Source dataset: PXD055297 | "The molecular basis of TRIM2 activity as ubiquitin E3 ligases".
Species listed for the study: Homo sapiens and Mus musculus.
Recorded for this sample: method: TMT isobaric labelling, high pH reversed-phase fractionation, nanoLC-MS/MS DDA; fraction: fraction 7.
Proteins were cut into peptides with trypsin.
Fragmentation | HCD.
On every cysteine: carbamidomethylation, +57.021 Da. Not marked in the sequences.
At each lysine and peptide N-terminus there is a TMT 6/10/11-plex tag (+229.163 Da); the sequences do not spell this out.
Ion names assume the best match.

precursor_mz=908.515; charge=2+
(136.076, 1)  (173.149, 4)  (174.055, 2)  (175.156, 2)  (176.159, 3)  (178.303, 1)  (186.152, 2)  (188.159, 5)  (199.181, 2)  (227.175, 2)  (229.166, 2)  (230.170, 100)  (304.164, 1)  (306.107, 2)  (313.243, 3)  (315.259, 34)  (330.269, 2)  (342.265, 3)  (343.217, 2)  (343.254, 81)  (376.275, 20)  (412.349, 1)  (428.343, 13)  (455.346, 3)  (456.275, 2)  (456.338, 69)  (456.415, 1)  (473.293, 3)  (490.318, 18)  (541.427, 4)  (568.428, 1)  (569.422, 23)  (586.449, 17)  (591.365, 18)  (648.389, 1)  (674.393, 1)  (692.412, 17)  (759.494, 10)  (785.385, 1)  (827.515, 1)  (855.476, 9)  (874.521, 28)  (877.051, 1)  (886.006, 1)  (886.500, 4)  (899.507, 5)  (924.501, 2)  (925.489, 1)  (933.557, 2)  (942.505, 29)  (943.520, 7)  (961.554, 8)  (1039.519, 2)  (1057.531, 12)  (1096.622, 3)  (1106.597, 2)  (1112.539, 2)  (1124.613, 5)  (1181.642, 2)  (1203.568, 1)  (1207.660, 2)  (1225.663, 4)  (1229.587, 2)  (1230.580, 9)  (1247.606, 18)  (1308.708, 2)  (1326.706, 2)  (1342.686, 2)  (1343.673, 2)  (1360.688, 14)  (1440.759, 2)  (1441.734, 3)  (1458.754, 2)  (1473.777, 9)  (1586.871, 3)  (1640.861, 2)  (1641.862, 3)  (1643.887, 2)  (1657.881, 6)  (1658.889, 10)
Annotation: 376.275 y1 +K; 490.318 y2 +N; 591.365 y3 +T; 692.412 y4 +T; 855.476 y5 +Y; 942.505 y6 +S; 1057.531 y7 +D; 1247.606 y8 +W(kyn); 1360.688 y9 +I; 1473.777 y10 +I; 343.254 b1 +L; 456.338 b2 +I; 569.422 b3 +I; 759.494 b4 +W(kyn); 874.521 b5 +D; 961.554 b6 +S; 1124.613 b7 +Y; 1225.663 b8 +T; 1326.706 b9 +T; 1440.759 b10 +N; 473.293 y2-NH3; 924.501 y6-H2O; 925.489 y6-NH3; 1039.519 y7-H2O; 1229.587 y8-H2O; 1230.580 y8-NH3; 1342.686 y9-H2O; 1343.673 y9-NH3; 1106.597 b7-H2O; 1207.660 b8-H2O; 1308.708 b9-H2O; 315.259 a1; 428.343 a2; 541.427 a3; 933.557 a6; 1096.622 a7; 899.507 prec-H2O++; 199.181 internal II-CO; 227.175 internal II; 304.164 internal IW(kyn); 306.107 internal W(kyn)D; 136.076 imm(Y); 230.170 intact tag
Best candidate: LIIW(kyn)DSYTTNK (90%)
Chemical formula: C78[13C]8H136N16[15N]2O24 | Calculated monoisotopic mass: 1815.0184 Da | Explained intensity: 84% | Bonds covered: 10 of 10 | Observed mass: 1815.015 Da | Residues the ladder does not order: none